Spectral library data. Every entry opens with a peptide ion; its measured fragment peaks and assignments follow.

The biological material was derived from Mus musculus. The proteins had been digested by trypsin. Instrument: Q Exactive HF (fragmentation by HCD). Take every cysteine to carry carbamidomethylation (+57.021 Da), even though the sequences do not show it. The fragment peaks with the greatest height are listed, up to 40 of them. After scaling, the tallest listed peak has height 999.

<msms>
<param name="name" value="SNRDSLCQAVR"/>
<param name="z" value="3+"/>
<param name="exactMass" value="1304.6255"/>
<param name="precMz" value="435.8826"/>
<masses>101.07 102.06 116.02 129.10 130.09 133.04 147.11 157.13 158.09 175.12 201.09 215.14 260.20 274.19 303.21 311.67 314.16 314.66 317.16 323.17 345.22 360.20 416.30 425.70 427.76 456.26 473.21 473.28 485.28 487.34 532.25 542.23 560.24 589.27 595.32 613.33 616.28 633.31 645.33 673.33</masses>
<heights>104 110 107 320 106 522 230 98 103 597 150 150 266 252 99 221 404 213 137 715 698 108 129 99 140 352 149 999 166 337 177 145 741 273 233 410 204 907 394 602</heights>
<annotation>"imm(Q)" "" "" "" "" "imm(C(cam))" "" "" "y1-NH3" "y1" "" "" "" "y2" "" "" "" "" "y5^2" "" "y3" "" "" "" "" "y4-NH3" "b4" "y4" "" "" "a5" "b5-H2O" "b5" "" "" "" "y5-NH3" "y5" "a6" "b6"</annotation>
</msms>
Assignment confidence: very strong, 99%

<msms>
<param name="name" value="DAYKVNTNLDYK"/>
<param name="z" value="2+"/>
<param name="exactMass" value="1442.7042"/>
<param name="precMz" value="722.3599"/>
<masses>110.07 120.08 129.10 130.09 136.08 147.11 159.08 175.12 187.07 209.10 212.84 291.17 292.17 310.18 322.19 404.22 425.20 519.25 547.79 577.30 629.33 629.82 632.33 657.34 665.33 704.34 712.88 713.84 733.38 785.42 867.42 893.44 921.45 948.48 949.47 966.49 1022.48 1094.56 1121.55 1134.55</masses>
<heights>230 122 999 112 633 267 100 81 77 66 87 71 179 461 157 97 69 114 99 111 97 109 80 238 82 73 90 70 154 74 195 73 80 118 69 353 162 130 140 155</heights>
<annotation>"" "" "y1-H2O" "y1-NH3" "imm(Y)" "y1" "a2" "" "b2" "" "" "" "y2-H2O" "y2" "" "" "y3" "" "y9^2" "b5" "y10^2" "" "" "" "" "" "" "precursor-NH3^2" "" "" "y7" "" "" "y8-H2O" "y8-NH3" "y8" "" "" "" "b10"</annotation>
</msms>
Assignment confidence: very strong, 99%

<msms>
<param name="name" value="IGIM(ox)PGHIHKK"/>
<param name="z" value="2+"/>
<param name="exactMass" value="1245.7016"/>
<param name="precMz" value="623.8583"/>
<masses>86.10 101.11 110.07 123.88 129.10 130.09 137.32 147.11 171.11 174.58 175.12 212.80 212.82 217.13 275.21 284.20 303.96 318.15 412.27 431.23 450.27 482.26 559.30 591.86 616.34 670.38 816.48</masses>
<heights>654 153 197 125 999 193 125 302 174 141 197 235 243 183 232 440 229 238 190 277 163 246 192 187 192 162 857</heights>
<annotation>"imm(L/I)" "imm(K)" "imm(H)" "" "y1-H2O" "y1-NH3" "" "y1" "b2" "" "" "" "" "" "y2" "b3" "" "internal GIM(ox)" "y3" "b4" "y8-CH4SO^2" "y8^2" "" "precursor-CH4SO^2" "" "" "y7"</annotation>
</msms>
Assignment confidence: very strong, 99%

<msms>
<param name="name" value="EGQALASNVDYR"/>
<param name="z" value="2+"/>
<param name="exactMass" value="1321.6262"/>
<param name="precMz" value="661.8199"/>
<masses>101.07 129.07 129.10 157.13 169.06 175.12 185.13 186.09 211.44 226.12 242.11 257.12 258.11 260.12 272.17 297.12 315.13 323.13 338.18 351.13 368.16 383.20 386.17 398.17 443.26 453.21 454.23 481.24 552.28 609.34 666.32 725.38 753.35 772.41 824.39 909.47 937.47 1008.51 1111.57 1224.65</masses>
<heights>179 101 146 68 91 103 53 183 76 170 71 67 61 54 108 609 272 55 603 52 327 56 132 51 63 76 84 61 73 82 124 287 538 71 999 86 534 347 95 63</heights>
<annotation>"imm(Q)" "" "" "internal AL-CO" "b2-H2O" "y1" "internal AL" "internal GQ" "" "" "" "internal GQA" "" "" "" "b3-H2O" "b3" "" "y2" "" "b4-H2O" "" "b4" "" "" "y3" "" "b5-H2O" "y4" "" "y5" "" "y6" "" "y7" "" "y8" "y9" "" ""</annotation>
</msms>
Assignment confidence: very strong, 99%